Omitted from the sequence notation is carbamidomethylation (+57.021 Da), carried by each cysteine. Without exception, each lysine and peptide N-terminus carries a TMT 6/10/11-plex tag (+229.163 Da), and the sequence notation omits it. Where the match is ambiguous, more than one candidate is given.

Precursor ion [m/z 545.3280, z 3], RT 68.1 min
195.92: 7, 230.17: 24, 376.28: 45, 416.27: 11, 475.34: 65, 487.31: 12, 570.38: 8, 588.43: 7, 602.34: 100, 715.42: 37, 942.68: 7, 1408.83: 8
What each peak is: 376.28 y1 +K | 475.34 y2 +V | 588.43 y3 +L | 416.27 b2 +SV | 487.31 b3 +A | 602.34 b4 +D | 715.42 b5 +L | 230.17 cleaved tag
Likeliest peptide: SVADLTETLVK
Confidence: 99%
Modified residues: only the fixed ones
Chemical formula: C67[13C]8H130N14[15N]2O23
Theoretical neutral mass: 1632.9704 Da
Share of listed intensity explained: 91%
Protein match: L-lactate dehydrogenase B-A chain (ldhba, Q9PVK4)
Location: 256-266
Species: Danio rerio
Termini: one end was not made by the enzyme
Order not fixed by the main ion series: S1-V2, T6-T8

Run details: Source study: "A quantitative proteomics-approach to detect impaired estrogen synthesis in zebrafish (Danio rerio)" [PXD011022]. The material is from Danio rerio. Conditions of this sample: material: testis; time: 21 days exposure. The digesting enzyme was trypsin. Analysis was carried out on Q Exactive.